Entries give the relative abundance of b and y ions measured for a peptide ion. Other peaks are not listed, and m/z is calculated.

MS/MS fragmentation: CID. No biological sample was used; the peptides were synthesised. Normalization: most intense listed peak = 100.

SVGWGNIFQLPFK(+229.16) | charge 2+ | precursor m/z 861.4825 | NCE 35
376.276/11 <y1>
430.208/1 <b4>
487.230/2 <b5>
504.808/13 <y6++>
523.344/2 <y2>
601.273/2 <b6>
618.371/1 <y8++>
620.397/100 <y3>
714.357/8 <b7>
733.481/24 <y4>
739.922/6 <y10++>
768.432/23 <y11++>
817.966/6 <y12++>
989.484/8 <b9>
1008.608/28 <y6>
1102.568/22 <b10>
1121.692/6 <y7>
1235.735/5 <y8>
1292.756/5 <y9>
1346.689/4 <b12>
1478.836/2 <y10>

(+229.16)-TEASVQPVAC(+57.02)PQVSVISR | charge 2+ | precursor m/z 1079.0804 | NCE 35
331.218/2 <b1>
375.235/1 <y3>
460.260/16 <b2>
474.303/1 <y4>
531.298/11 <b3>
561.336/7 <y5>
618.330/26 <b4>
660.404/3 <y6>
717.398/27 <b5>
845.457/72 <b6>
849.454/1 <y16++>
885.515/25 <y8>
913.975/1 <y17++>
942.509/4 <b7>
1041.578/12 <b8>
1045.546/18 <y9>
1112.615/8 <b9>
1116.583/18 <y10>
1215.651/4 <y11>
1272.646/13 <b10>
1312.704/100 <y12>
1440.763/27 <y13>
1497.757/1 <b12>
1539.831/8 <y14>
1596.825/4 <b13>
1626.863/9 <y15>
1697.900/8 <y16>
1782.926/1 <b15>
1826.943/4 <y17>
1896.010/1 <b16>
1983.042/2 <b17>

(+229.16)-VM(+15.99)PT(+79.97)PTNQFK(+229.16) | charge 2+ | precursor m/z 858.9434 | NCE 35
329.239/2 <b1>
376.276/6 <y1>
476.274/6 <b2>
523.344/1 <y2>
572.784/1 <y7++>
651.403/2 <y3>
694.828/1 <y9++>
754.341/4 <b4>
765.446/100 <y4>
851.394/6 <b5>
963.546/23 <y6>
1144.560/3 <y7>
1241.613/4 <y8>
1341.611/1 <b9>

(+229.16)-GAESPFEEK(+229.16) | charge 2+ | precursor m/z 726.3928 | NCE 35
287.192/11 <b1>
358.229/24 <b2>
376.276/53 <y1>
483.261/1 <y6++>
487.271/99 <b3>
505.318/53 <y2>
574.303/62 <b4>
634.361/17 <y3>
671.356/1 <b5>
781.429/9 <y4>
818.425/16 <b6>
878.482/98 <y5>
947.467/67 <b7>
965.514/100 <y6>
1076.510/60 <b8>
1094.557/34 <y7>
1165.594/13 <y8>

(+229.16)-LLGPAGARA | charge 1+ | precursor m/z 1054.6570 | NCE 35
343.254/10 <b1>
374.215/1 <y4>
456.338/23 <b2>
513.360/18 <b3>
542.305/4 <y6>
599.326/9 <y7>
610.413/6 <b4>
681.450/19 <b5>
712.410/13 <y8>
738.471/22 <b6>
809.508/24 <b7>
965.609/100 <b8>

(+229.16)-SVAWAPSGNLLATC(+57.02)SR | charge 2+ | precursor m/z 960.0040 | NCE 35
317.202/6 <b1>
416.271/17 <b2>
422.182/1 <y3>
487.308/31 <b3>
523.229/4 <y4>
588.296/1 <y11++>
594.266/5 <y5>
673.387/44 <b4>
707.350/4 <y6>
716.854/6 <y13++>
744.424/62 <b5>
820.435/2 <y7>
841.477/1 <b6>
928.509/17 <b7>
934.477/3 <y8>
991.499/4 <y9>
1078.531/3 <y10>
1099.573/3 <b9>
1175.584/100 <y11>
1212.657/4 <b10>
1246.621/43 <y12>
1325.741/6 <b11>
1396.779/4 <b12>
1432.700/21 <y13>
1503.737/16 <y14>
1602.806/4 <y15>
1744.889/1 <b15>

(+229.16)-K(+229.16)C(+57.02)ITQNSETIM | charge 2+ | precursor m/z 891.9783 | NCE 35
545.328/5 <b5++>
587.428/5 <b1>
602.350/11 <b6++>
645.866/16 <b7++>
710.387/70 <b8++>
747.459/13 <b2>
760.911/100 <b9++>
817.453/73 <b10++>
860.543/41 <b3>
961.591/6 <b4>
1089.649/6 <b5>
1203.692/4 <b6>
1290.724/2 <b7>
1419.767/4 <b8>
1520.814/1 <b9>

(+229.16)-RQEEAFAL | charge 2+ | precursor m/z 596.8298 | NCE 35
203.139/2 <y2>
350.207/1 <y3>
386.271/17 <b1>
421.245/1 <y4>
422.230/16 <b5++>
495.764/75 <b6++>
514.330/1 <b2>
531.282/100 <b7++>
643.372/3 <b3>
772.415/3 <b4>
843.452/8 <b5>
990.521/10 <b6>
1061.558/3 <b7>

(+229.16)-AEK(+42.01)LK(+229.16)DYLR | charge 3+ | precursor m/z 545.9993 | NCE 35
175.119/3 <y1>
301.207/2 <b1>
430.250/3 <b2>
451.266/32 <y3>
518.821/2 <y6++>
535.852/4 <b5++>
566.293/1 <y4>
593.366/100 <b6++>
600.355/2 <b3>
603.874/7 <y7++>
674.897/19 <b7++>
713.440/1 <b4>
731.440/22 <b8++>

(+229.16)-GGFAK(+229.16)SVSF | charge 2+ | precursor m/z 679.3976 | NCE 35
287.192/3 <b1>
344.213/5 <b2>
460.292/24 <b5++>
491.282/11 <b3>
503.808/68 <b6++>
553.342/100 <b7++>
562.319/10 <b4>
596.858/78 <b8++>
796.477/9 <y5>
867.514/11 <y6>
919.577/2 <b5>
1006.609/1 <b6>
1014.582/4 <y7>
1071.604/7 <y8>
1105.677/1 <b7>